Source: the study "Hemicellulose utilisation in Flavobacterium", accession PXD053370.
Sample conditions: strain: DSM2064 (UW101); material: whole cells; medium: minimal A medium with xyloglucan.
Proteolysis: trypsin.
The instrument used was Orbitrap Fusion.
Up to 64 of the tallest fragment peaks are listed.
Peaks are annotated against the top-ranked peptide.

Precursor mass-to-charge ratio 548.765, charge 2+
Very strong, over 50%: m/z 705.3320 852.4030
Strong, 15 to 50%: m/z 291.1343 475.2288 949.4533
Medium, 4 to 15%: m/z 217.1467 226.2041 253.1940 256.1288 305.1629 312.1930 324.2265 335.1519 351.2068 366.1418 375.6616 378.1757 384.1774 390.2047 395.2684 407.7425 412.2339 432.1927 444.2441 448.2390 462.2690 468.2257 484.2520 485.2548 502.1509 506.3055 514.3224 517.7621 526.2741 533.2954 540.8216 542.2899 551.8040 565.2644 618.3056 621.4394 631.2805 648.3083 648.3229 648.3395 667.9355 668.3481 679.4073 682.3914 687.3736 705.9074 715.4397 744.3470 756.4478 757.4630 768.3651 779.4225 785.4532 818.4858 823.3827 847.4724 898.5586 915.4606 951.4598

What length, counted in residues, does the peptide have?
The peptide is 8 residues long.

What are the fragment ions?
485.25  y(3) +YFR
648.31  y(4) +Y
705.33  y(5) +G
852.40  y(6) +F
949.45  y(7) +P
475.23  y(7)(2+)
305.16  y(2)-NH3
468.23  y(3)-NH3
631.28  y(4)-NH3

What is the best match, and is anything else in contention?
FPFGYYFR
Conf.: very strong
Close rivals: none

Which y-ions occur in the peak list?
y3, y4, y5, y6 and y7.

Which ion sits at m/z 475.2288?
m/z 475.2288, ion y(7)(2+), the last 7 residues (PFGYYFR), charge 2+.

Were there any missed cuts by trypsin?
Missed sites: 0.